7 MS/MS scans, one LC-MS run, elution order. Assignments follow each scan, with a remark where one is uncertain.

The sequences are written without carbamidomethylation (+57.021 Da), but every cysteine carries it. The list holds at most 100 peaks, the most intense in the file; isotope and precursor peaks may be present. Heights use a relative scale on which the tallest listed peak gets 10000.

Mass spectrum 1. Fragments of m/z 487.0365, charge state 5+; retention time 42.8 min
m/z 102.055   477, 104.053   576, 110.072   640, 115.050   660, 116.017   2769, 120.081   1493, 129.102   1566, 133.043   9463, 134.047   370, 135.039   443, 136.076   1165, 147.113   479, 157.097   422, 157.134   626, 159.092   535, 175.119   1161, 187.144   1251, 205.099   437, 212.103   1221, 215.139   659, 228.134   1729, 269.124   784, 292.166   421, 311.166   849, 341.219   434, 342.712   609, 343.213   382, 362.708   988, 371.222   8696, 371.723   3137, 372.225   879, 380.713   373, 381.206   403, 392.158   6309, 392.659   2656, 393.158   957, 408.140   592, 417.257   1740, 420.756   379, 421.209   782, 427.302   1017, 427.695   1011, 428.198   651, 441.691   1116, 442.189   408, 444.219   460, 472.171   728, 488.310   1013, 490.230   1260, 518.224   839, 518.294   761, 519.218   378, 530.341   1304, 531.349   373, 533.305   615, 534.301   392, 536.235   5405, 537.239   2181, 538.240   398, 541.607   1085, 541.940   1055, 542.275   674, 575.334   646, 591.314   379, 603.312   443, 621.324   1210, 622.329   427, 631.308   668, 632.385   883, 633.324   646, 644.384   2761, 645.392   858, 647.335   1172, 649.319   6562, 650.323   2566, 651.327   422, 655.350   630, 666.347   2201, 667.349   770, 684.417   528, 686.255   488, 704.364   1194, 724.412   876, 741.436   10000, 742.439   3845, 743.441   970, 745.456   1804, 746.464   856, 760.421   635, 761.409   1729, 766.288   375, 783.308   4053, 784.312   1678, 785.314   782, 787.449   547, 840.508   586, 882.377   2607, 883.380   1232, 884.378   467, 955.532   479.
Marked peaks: 417.26 [y3 +KRN], 530.34 [y4 +I], 644.38 [y5 +N], 741.44 [y6 +P], 371.22 [y6++], 840.51 [y7 +V], 420.76 [y7++], 955.53 [y8 +D], 541.61 [y14+++], 292.17 [b2 +KY], 421.21 [b3 +E], 536.24 [b4 +D], 649.32 [b5 +I], 115.05 [y1-H2O], 724.41 [y6-NH3], 362.71 [y6-NH3++], 518.22 [b4-H2O], 631.31 [b5-H2O], 621.32 [a5], 408.14 [internal YED], 537.24 [internal PSTHN], 102.06 [E immonium], 104.05 [M immonium], 110.07 [H immonium], 133.04 [C(cam) immonium], 136.08 [Y immonium], 134.05 [C(cam) immonium 13C], 371.72 [y6++ 13C], 372.23 [y6++ 13C2], 531.35 [y4 13C], 538.24 [internal PSTHN 13C], 541.94 [y14+++ 13C], 542.28 [y14+++ 13C2], 622.33 [a5 13C], 645.39 [y5 13C], 650.32 [b5 13C], 651.33 [b5 13C2], 742.44 [y6 13C], 743.44 [y6 13C2]
Match: KYEDICPSTHNMDVPNIKRN
Conf.: near certain
Modified residues: only the fixed ones; Matched intensity: 54%

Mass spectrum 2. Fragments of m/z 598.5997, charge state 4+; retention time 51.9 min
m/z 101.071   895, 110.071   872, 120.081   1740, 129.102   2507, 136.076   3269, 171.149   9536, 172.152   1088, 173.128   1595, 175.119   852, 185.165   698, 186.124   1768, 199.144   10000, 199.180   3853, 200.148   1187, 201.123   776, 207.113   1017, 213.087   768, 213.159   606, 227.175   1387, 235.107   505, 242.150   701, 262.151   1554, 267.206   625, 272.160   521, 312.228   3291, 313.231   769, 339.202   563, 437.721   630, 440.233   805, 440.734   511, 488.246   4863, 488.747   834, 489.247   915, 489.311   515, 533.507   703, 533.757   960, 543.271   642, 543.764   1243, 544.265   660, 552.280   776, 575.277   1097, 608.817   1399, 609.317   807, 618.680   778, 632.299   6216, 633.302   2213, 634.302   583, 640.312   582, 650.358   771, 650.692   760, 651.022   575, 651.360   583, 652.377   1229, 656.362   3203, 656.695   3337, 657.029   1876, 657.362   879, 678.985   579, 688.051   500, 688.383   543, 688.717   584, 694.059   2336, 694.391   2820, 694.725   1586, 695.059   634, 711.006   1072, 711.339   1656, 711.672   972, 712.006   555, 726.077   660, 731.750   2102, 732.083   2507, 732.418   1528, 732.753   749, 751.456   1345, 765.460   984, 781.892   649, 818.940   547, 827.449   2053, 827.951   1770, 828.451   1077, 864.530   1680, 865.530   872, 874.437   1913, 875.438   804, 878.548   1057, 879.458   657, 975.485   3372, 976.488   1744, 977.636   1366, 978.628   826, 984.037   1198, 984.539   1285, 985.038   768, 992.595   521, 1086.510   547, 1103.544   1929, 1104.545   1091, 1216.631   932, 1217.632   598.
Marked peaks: 1103.54 [y10], 552.28 [y10++], 1216.63 [y11 +L], 608.82 [y11++], 827.45 [y16++], 984.04 [y20++], 656.36 [y20+++], 694.06 [y21+++ +I], 731.75 [y22+++ +I], 199.14 [b2 +VV], 312.23 [b3 +I], 489.31 [b11++], 1086.51 [y10-NH3], 543.27 [y10-H2O++], 543.76 [y10-NH3++], 818.94 [y16-NH3++], 751.46 [b16-NH3++], 171.15 [a2], 242.15 [internal IGA], 172.15 [a2 13C], 200.15 [b2 13C], 313.23 [b3 13C], 544.27 [y10-NH3++ 13C], 609.32 [y11++ 13C], 656.70 [y20+++ 13C], 657.03 [y20+++ 13C2], 657.36 [y20+++ 13C3], 694.39 [y21+++ 13C], 694.73 [y21+++ 13C2], 695.06 [y21+++ 13C3], 732.08 [y22+++ 13C], 732.42 [y22+++ 13C2], 732.75 [y22+++ 13C3], 827.95 [y16++ 13C], 828.45 [y16++ 13C2], 984.54 [y20++ 13C], 985.04 [y20++ 13C2], 1104.55 [y10 13C], 1217.63 [y11 13C]
Match: VVIIGAGKPAAVVLQ[Deamidated]TKGSPESRL
Conf.: very likely
Modified residues: deamidation on Q15; Matched intensity: 49%; Protein match: Neutral alpha-glucosidase AB (GANAB, Q14697); Location: 892-915; Organism: Homo sapiens

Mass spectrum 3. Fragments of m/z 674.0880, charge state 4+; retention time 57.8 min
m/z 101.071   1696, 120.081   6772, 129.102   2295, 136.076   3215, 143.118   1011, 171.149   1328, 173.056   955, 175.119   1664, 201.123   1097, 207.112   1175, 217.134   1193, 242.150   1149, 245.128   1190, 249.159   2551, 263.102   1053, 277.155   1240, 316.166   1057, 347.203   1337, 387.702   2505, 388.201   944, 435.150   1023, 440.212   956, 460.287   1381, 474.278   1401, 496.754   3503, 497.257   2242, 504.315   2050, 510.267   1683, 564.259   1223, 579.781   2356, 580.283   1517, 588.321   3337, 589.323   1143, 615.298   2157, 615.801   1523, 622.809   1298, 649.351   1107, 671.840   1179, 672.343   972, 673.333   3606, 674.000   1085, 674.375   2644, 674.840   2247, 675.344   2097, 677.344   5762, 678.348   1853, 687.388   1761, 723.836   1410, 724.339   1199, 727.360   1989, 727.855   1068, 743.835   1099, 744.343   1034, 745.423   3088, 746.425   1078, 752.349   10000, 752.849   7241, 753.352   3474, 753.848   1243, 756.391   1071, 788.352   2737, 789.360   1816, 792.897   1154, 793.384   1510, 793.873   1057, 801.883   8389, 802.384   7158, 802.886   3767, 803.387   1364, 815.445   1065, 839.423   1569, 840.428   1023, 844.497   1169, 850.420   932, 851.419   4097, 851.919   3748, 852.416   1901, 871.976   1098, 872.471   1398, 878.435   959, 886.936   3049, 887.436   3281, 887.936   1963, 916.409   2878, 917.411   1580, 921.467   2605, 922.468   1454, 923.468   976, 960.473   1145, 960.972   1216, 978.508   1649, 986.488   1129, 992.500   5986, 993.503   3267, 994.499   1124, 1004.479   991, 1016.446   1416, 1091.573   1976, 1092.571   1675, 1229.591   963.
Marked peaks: 752.35 [y13++], 801.88 [y14++ +V], 851.42 [y15++ +V], 886.94 [y16++ +A], 960.47 [y17++ +F], 564.26 [b4], 677.34 [b5 +I], 387.70 [b6++ +P], 921.47 [b7 +F], 992.50 [b8 +A], 496.75 [b8++], 1091.57 [b9 +V], 743.84 [y13-NH3++], 792.90 [y14-H2O++], 793.38 [y14-NH3++], 878.44 [y16-NH3++], 756.39 [b6-H2O], 649.35 [a5], 173.06 [internal N[Deamidated]G], 217.13 [internal PF-CO], 245.13 [internal PF], 316.17 [internal PFA], 101.07 [Q immonium], 120.08 [F immonium], 136.08 [Y immonium], 388.20 [b6++ 13C], 497.26 [b8++ 13C], 678.35 [b5 13C], 744.34 [y13-NH3++ 13C], 752.85 [y13++ 13C], 753.35 [y13++ 13C2], 753.85 [y13++ 13C3], 802.38 [y14++ 13C], 802.89 [y14++ 13C2], 803.39 [y14++ 13C3], 851.92 [y15++ 13C], 852.42 [y15++ 13C2], 887.44 [y16++ 13C], 887.94 [y16++ 13C2], 922.47 [b7 13C], 923.47 [b7 13C2], 960.97 [y17++ 13C], 993.50 [b8 13C], 994.50 [b8 13C2], 1092.57 [b9 13C]
Match: FREMIPFAVVGSDHEYQVN[Deamidated]GKRI
Conf.: likely
Other candidates: FREMIPFAVVGSDHEYQ[Deamidated]VNGKRI - long shot
Protein match: Septin-9 (SEPTIN9, Q9UHD8); Location: 491-513; Organism: Homo sapiens

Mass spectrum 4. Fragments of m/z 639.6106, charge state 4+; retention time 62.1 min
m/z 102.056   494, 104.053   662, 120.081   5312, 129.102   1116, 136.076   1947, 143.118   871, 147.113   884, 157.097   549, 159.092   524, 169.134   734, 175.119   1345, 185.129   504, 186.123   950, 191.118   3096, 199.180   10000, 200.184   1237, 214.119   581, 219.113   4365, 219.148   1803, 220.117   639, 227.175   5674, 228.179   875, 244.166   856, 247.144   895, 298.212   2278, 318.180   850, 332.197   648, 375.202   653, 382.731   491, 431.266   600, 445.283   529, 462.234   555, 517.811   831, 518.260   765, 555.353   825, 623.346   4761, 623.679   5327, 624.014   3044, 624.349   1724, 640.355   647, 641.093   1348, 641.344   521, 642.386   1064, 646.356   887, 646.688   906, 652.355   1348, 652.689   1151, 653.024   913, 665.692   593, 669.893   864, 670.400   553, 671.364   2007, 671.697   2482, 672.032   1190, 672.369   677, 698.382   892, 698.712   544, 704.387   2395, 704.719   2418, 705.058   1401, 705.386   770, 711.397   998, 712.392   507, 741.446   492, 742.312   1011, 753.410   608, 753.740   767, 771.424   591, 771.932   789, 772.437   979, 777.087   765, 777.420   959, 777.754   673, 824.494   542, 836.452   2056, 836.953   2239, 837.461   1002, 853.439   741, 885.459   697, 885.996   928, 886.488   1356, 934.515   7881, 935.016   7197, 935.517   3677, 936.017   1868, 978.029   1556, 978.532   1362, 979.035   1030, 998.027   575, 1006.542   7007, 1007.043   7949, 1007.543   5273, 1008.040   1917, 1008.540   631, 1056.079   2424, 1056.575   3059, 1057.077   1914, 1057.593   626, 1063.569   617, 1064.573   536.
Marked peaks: 244.17 [y4++], 771.93 [y13++], 836.45 [y14++ +E], 886.00 [y15++ +V], 934.52 [y16++ +P], 623.35 [y16+++], 978.03 [y17++ +S], 652.36 [y17+++], 1006.54 [y18++ +G], 671.36 [y18+++], 1056.08 [y19++ +V], 704.39 [y19+++], 753.41 [y20+++ +F], 777.09 [y21+++ +A], 227.18 [b2 +II], 298.21 [b3 +A], 445.28 [b4 +F], 998.03 [y18-NH3++], 199.18 [a2], 129.10 [internal VG-CO], 157.10 [internal VG], 120.08 [F immonium], 200.18 [a2 13C], 228.18 [b2 13C], 623.68 [y16+++ 13C], 624.01 [y16+++ 13C2], 624.35 [y16+++ 13C3], 652.69 [y17+++ 13C], 653.02 [y17+++ 13C2], 671.70 [y18+++ 13C], 672.03 [y18+++ 13C2], 672.37 [y18+++ 13C3], 704.72 [y19+++ 13C], 705.06 [y19+++ 13C2], 705.39 [y19+++ 13C3], 753.74 [y20+++ 13C], 772.44 [y13++ 13C], 777.42 [y21+++ 13C], 777.75 [y21+++ 13C2], 836.95 [y14++ 13C], 837.46 [y14++ 13C2], 935.02 [y16++ 13C], 935.52 [y16++ 13C2], 936.02 [y16++ 13C3], 978.53 [y17++ 13C], 979.04 [y17++ 13C2], 1007.04 [y18++ 13C], 1007.54 [y18++ 13C2], 1008.04 [y18++ 13C3], 1056.58 [y19++ 13C], 1057.08 [y19++ 13C2]
Match: IIAFVGSPVEDN[Deamidated]EKDLVKLAKRL
Conf.: very likely
Modified residues: deamidation on N12; Matched intensity: 74%; Protein match: 26S proteasome non-ATPase regulatory subunit 4 (PSMD4, P55036); Location: 109-131; Organism: Homo sapiens

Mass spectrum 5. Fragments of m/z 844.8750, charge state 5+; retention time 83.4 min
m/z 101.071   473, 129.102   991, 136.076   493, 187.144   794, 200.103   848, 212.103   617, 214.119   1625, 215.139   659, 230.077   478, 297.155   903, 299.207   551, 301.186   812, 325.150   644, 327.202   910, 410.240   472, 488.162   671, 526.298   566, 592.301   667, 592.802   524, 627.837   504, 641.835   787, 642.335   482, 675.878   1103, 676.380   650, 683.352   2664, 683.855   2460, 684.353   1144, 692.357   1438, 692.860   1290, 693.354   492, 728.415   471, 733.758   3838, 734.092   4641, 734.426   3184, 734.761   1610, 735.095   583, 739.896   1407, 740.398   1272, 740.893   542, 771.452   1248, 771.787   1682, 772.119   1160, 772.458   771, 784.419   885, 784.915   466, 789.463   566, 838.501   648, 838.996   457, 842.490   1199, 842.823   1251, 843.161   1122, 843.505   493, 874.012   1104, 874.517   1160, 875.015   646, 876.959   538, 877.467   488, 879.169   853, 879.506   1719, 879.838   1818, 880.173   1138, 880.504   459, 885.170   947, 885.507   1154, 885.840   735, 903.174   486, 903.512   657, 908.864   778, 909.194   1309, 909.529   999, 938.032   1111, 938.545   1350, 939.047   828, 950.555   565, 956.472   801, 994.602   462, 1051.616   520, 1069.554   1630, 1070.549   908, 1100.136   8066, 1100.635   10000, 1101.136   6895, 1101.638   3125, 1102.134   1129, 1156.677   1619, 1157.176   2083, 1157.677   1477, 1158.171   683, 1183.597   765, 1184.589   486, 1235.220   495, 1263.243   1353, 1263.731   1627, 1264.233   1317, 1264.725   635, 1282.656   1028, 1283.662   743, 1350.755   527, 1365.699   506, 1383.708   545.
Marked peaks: 1350.76 [y12], 675.88 [y12++], 838.50 [y15++ +VLL], 874.01 [y16++ +A], 938.03 [y17++ +Q], 1051.62 [y19++ +NI], 1100.14 [y20++ +P], 733.76 [y20+++], 1156.68 [y21++ +L], 771.45 [y21+++], 1263.24 [y24++ +GGV], 842.49 [y24+++], 885.17 [y25+++ +Q], 908.86 [y26+++ +A], 230.08 [b2 +ND], 488.16 [b4 +EE], 956.47 [b8], 1069.55 [b9 +L], 1183.60 [b11 +GG], 592.30 [b11++], 1282.66 [b12 +V], 641.84 [b12++], 1383.71 [b13 +T], 692.36 [b13++], 784.42 [b15++ +IA], 876.96 [b17++ +QG], 526.30 [y5-NH3], 1365.70 [b13-H2O], 683.35 [b13-H2O++], 739.90 [b14-H2O++], 187.14 [internal TI-CO], 200.10 [internal AQ], 212.10 [internal PN], 214.12 [internal GGV], 215.14 [internal TI], 327.20 [internal LGGV], 101.07 [Q immonium], 592.80 [b11++ 13C], 642.34 [b12++ 13C], 676.38 [y12++ 13C], 683.86 [b13-H2O++ 13C], 684.35 [b13-H2O++ 13C2], 692.86 [b13++ 13C], 734.09 [y20+++ 13C], 734.43 [y20+++ 13C2], 734.76 [y20+++ 13C3], 740.40 [b14-H2O++ 13C], 740.89 [b14-H2O++ 13C2], 771.79 [y21+++ 13C], 772.12 [y21+++ 13C2], 772.46 [y21+++ 13C3], 784.92 [b15++ 13C], 839.00 [y15++ 13C], 842.82 [y24+++ 13C], 843.16 [y24+++ 13C2], 874.52 [y16++ 13C], 875.02 [y16++ 13C2], 877.47 [b17++ 13C], 885.51 [y25+++ 13C], 885.84 [y25+++ 13C2], 909.19 [y26+++ 13C], 909.53 [y26+++ 13C2], 1070.55 [b9 13C], 1100.64 [y20++ 13C], 1101.14 [y20++ 13C2], 1101.64 [y20++ 13C3], 1157.18 [y21++ 13C], 1157.68 [y21++ 13C2], 1158.17 [y21++ 13C3], 1283.66 [b12 13C]
Match: NDEELNKLLGGVTIAQGGVLPNIQAVLLPKKTESHKPGKN
Conf.: near certain
Modified residues: none; Matched intensity: 81%; Protein match: Histone H2A type 2-B (H2AC21, Q8IUE6); Location: 90-129; Organism: Homo sapiens

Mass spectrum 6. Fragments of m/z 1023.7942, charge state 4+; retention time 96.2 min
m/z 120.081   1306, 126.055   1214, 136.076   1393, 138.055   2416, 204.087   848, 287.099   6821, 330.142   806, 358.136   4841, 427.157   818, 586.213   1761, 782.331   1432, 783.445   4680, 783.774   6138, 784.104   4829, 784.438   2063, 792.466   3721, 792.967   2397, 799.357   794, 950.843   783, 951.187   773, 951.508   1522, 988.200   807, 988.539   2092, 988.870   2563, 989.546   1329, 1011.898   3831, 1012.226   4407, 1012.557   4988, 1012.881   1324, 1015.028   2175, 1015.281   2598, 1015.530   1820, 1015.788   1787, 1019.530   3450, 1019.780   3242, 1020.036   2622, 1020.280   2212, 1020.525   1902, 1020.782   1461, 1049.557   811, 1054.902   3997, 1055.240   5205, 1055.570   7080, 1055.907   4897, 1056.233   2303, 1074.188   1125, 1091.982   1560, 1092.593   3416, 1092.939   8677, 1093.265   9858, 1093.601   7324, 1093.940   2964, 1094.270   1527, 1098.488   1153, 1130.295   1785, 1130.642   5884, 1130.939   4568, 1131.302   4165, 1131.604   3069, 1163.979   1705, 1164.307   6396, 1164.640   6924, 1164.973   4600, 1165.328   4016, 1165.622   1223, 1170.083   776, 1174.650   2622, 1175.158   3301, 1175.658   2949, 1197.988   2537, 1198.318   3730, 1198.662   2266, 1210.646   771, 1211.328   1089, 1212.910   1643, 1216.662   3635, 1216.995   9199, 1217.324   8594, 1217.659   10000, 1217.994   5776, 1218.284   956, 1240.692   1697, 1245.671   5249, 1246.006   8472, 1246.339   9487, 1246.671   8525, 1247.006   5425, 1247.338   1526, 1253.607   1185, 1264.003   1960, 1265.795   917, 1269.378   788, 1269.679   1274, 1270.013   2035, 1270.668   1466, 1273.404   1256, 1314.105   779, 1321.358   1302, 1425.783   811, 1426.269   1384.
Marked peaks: 792.47 [y13++], 1174.65 [y20++], 783.45 [y20+++], 988.20 [y25+++], 1011.90 [y26+++ +A], 1054.90 [y27+++ +E], 1092.59 [y28+++ +L], 1130.30 [y29+++ +L], 1163.98 [y30+++ +T], 1216.66 [y32+++ +GT], 1245.67 [y33+++ +S], 1269.38 [y34+++ +A], 287.10 [b3 +DGN], 358.14 [b4 +A], 427.16 [b5-H2O], 586.21 [b7-NH3], 799.36 [b9-H2O], 1019.53 [precursor-NH3++++], 136.08 [Y immonium], 783.77 [y20+++ 13C], 784.10 [y20+++ 13C2], 784.44 [y20+++ 13C3], 792.97 [y13++ 13C], 988.54 [y25+++ 13C], 988.87 [y25+++ 13C2], 1012.23 [y26+++ 13C], 1012.56 [y26+++ 13C2], 1019.78 [precursor-NH3++++ 13C], 1020.04 [precursor-NH3++++ 13C2], 1020.28 [precursor-NH3++++ 13C3], 1055.24 [y27+++ 13C], 1055.57 [y27+++ 13C2], 1055.91 [y27+++ 13C3], 1164.31 [y30+++ 13C], 1164.64 [y30+++ 13C2], 1164.97 [y30+++ 13C3], 1175.16 [y20++ 13C], 1175.66 [y20++ 13C2], 1217.00 [y32+++ 13C], 1217.32 [y32+++ 13C2], 1217.66 [y32+++ 13C3], 1246.01 [y33+++ 13C], 1246.34 [y33+++ 13C2], 1246.67 [y33+++ 13C3]
Match: DGNASGTTLLEALDCILPPTRPTDKPLRLPLQ[Deamidated]DVYKI
Conf.: very likely
Modified residues: deamidation on Q32; Matched intensity: 60%

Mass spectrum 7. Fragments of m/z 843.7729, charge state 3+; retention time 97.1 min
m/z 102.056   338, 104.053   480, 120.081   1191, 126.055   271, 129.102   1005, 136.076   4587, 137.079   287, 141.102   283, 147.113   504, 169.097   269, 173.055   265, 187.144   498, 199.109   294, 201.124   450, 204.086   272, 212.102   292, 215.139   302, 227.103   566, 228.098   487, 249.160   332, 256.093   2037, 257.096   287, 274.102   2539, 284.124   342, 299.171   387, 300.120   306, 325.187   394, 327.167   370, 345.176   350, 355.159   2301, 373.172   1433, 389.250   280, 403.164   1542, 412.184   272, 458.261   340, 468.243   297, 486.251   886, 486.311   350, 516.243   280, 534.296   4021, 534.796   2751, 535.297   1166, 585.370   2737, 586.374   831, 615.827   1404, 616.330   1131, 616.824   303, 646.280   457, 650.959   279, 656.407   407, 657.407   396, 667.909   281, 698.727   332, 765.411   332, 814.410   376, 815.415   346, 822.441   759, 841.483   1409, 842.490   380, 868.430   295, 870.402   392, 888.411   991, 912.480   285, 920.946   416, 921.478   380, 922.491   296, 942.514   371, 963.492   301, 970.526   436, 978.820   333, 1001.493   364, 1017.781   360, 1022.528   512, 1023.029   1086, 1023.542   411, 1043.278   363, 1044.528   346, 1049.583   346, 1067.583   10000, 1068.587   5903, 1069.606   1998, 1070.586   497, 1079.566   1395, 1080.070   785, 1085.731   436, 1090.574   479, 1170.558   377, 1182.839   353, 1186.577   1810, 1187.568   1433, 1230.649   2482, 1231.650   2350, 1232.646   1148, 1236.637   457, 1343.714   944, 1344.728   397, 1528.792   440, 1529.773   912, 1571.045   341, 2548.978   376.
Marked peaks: 534.30 [y10++], 1230.65 [y11 +Y], 615.83 [y11++], 942.51 [y17++], 1022.53 [y18++ +C], 173.06 [b2 +DG], 274.10 [b3 +T], 373.17 [b4 +V], 486.25 [b5 +L], 646.28 [b6 +C], 888.41 [b8 +EL], 1001.49 [b9 +I], 1186.58 [b11 +NA], 1049.58 [y10-H2O], 1070.59 [y19-NH3++], 256.09 [b3-H2O], 355.16 [b4-H2O], 468.24 [b5-H2O], 870.40 [b8-H2O], 345.18 [a4], 458.26 [a5], 284.12 [internal PEG], 299.17 [internal INA], 403.16 [internal LCE], 516.24 [internal LCEL], 102.06 [E immonium], 136.08 [Y immonium], 137.08 [Y immonium 13C], 257.10 [b3-H2O 13C], 534.80 [y10++ 13C], 535.30 [y10++ 13C2], 616.33 [y11++ 13C], 1023.03 [y18++ 13C], 1231.65 [y11 13C], 1232.65 [y11 13C2]
Match: DGTVLCELINALYPEGQ[Deamidated]APVKKI
Conf.: very likely
Modified residues: deamidation on Q17; Matched intensity: 46%; Protein match: Transgelin-2 (TAGLN2, P37802); Location: 58-80; Organism: Homo sapiens

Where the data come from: Derived from Homo sapiens. Conditions of this sample: extract: K-GG peptide immunoprecipitation; dose: 10 mg protein input. Dissociation method: HCD.